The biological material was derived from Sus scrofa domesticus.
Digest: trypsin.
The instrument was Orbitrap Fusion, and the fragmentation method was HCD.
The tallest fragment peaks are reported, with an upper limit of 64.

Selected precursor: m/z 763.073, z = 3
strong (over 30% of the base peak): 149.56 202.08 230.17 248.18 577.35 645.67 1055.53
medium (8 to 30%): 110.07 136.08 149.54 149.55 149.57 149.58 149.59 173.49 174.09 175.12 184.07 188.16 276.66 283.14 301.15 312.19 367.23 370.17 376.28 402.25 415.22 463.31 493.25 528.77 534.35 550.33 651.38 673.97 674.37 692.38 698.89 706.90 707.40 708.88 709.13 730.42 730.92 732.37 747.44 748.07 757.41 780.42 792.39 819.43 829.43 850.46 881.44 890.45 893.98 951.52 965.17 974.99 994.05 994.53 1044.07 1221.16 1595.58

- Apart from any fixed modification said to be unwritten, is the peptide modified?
  Yes. To be listed: a TMT 6/10/11-plex tag on K9 and a TMT 6/10/11-plex tag on K17.

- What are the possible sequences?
  NSVSLSWTK(+229.16)PEHDGGSK(+229.16), 0.99

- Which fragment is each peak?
  376.28 -> y(1), 463.31 -> y(2), 577.35 -> y(4), 692.38 -> y(5), 829.43 -> y(6), 415.22 -> y(6)²⁺, 1055.53 -> y(8), 706.90 -> y(9)²⁺, 757.41 -> y(10)²⁺, 850.46 -> y(11)²⁺, 893.98 -> y(12)²⁺, 994.05 -> y(14)²⁺, 202.08 -> b(2), 301.15 -> b(3), 674.37 -> y(5)-H2O, 184.07 -> b(2)-H2O, 283.14 -> b(3)-H2O, 370.17 -> b(4)-H2O, 174.09 -> a(2), 110.07 -> immonium H, 230.17 -> cleaved tag, 707.40 -> y(9)²⁺ iso1